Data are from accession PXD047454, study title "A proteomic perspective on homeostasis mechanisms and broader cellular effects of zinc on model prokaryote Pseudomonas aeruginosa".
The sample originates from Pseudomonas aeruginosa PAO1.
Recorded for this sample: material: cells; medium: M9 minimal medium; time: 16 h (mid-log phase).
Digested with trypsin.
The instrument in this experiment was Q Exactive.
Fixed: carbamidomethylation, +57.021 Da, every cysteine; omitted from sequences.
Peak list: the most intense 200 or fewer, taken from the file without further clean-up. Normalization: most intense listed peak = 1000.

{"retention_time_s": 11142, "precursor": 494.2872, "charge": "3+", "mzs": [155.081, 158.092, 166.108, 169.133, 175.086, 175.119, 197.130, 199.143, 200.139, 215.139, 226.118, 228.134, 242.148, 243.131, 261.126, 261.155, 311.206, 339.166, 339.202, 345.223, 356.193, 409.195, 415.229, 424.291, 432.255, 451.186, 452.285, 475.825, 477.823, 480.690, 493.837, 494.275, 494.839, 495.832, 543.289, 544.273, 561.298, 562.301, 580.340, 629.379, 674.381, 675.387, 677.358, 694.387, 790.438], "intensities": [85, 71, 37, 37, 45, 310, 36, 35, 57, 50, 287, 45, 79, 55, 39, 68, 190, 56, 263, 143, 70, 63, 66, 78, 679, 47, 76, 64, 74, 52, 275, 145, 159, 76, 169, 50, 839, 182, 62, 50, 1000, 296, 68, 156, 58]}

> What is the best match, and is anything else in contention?
GPALLQNILESGLR
Reliability: secure

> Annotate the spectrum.
175.119 y1, 345.223 y3, 432.255 y4, 561.298 y5, 674.381 y6, 155.081 b2, 226.118 b3, 339.202 b4, 452.285 b5, 580.340 b6, 694.387 b7, 158.092 y1-NH3, 415.229 y4-NH3, 543.289 y5-H2O, 544.273 y5-NH3, 677.358 b7-NH3, 790.438 b8-NH3, 311.206 a4, 424.291 a5, 200.139 int(NI-CO), 215.139 int(LE-CO), 228.134 int(NI), 242.148 int(LQ), 243.131 int(LE), 356.193 int(LQN), 562.301 y5 iso1, 675.387 y6 iso1

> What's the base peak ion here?
m/z 674.381 corresponds to y6, i.e. the last 6 residues (LESGLR), charge 1+.

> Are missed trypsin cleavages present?
Missed cleavages: none.